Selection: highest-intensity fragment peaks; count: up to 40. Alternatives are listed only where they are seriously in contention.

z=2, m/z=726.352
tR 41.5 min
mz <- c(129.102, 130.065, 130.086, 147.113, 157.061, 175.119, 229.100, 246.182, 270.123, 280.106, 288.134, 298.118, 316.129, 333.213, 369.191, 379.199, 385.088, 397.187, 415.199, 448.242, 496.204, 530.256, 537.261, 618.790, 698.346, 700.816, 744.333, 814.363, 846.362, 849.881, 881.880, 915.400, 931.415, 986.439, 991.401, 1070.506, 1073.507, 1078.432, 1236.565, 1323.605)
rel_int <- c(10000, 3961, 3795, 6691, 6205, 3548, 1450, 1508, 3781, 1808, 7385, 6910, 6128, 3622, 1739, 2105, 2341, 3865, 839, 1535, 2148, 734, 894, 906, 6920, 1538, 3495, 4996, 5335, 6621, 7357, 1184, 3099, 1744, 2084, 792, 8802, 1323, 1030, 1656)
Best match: KSYPMFPAPEER - secure
Modifications: none
Calculated mass: 1450.6915 Da
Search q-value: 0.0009
Assignments: 175.119 = y1+, 379.199 = b3+, 415.199 = y3-H2O+, 530.256 = y4+, 537.261 = y9++, 618.790 = y10++, 698.346 = y6+, 1073.507 = y9+, 1236.565 = y10+, 1323.605 = y11+

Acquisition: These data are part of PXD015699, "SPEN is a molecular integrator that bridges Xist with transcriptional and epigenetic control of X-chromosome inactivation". This sample is of Mus musculus origin. Protein digestion was performed with trypsin. Precursors were fragmented using HCD; instrument: Q Exactive HF-X.